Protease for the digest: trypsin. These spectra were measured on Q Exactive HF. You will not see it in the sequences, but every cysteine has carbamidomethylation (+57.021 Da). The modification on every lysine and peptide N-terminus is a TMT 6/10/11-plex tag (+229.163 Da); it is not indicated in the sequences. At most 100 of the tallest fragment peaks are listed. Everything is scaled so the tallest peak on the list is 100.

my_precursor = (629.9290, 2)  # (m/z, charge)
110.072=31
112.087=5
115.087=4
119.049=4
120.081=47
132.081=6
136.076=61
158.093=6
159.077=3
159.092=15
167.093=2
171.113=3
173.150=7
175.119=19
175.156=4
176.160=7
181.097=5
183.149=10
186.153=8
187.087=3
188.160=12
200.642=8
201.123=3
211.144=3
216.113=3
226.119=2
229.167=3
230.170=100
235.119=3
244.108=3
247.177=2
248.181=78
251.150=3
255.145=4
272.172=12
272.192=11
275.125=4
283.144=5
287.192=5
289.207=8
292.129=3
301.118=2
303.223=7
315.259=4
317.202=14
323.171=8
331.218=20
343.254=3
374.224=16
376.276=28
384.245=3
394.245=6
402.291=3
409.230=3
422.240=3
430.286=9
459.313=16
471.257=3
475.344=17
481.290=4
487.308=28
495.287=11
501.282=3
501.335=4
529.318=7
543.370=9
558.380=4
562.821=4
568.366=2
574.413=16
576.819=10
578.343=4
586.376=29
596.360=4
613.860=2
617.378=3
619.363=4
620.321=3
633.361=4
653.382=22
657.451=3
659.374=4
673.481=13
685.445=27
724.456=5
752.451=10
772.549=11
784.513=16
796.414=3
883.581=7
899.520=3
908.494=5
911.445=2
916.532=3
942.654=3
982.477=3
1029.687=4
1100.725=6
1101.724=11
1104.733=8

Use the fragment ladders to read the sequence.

The precursor ion at m/z 629.9290 carries charge 2+, so its neutral mass is 1257.843 Da.

y-ion series, C-terminus onward, starting at 19.018 (water plus a proton):
y1 376.276: +357.258 = K(+229.16)
y2 475.344: +99.068 = V
y3 574.413: +99.069 = V
y4 673.481: +99.068 = V
y5 772.549: +99.068 = V
y7 942.654: +170.105 = a mass that would fit A + V, or G + L/I
Gap from the last y ion to MH+: 316.20 = S with the terminal +229.16

b ions read from the N-terminal end; the starting point is a proton (1.007):
b1 317.202: +316.195 = S with the terminal +229.16
b2 374.224: +57.022 = G
b3 487.308: +113.084 = L/I
b4 586.376: +99.068 = V
b5 685.445: +99.069 = V
b6 784.513: +99.068 = V
b7 883.581: +99.068 = V
Beyond the last b ion, up to the whole peptide (MH+, less water): 357.26 = K(+229.16)

The matched sequence, SGIVVVVK, has a theoretical mass of 1257.843 Da. Note that the steps do not separate L from I.

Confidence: 0.99
Identified fragments: y1 376.276 | y2 475.344 | y3 574.413 | y4 673.481 | y5 772.549 | y7 942.654 | b1 317.202 | b2 374.224 | b3 487.308 | b4 586.376 | b5 685.445 | b6 784.513 | b7 883.581 | b4-H2O 568.366 | a1 289.207 | a3 459.313 | a4 558.380 | a5 657.451 | cleaved tag 230.170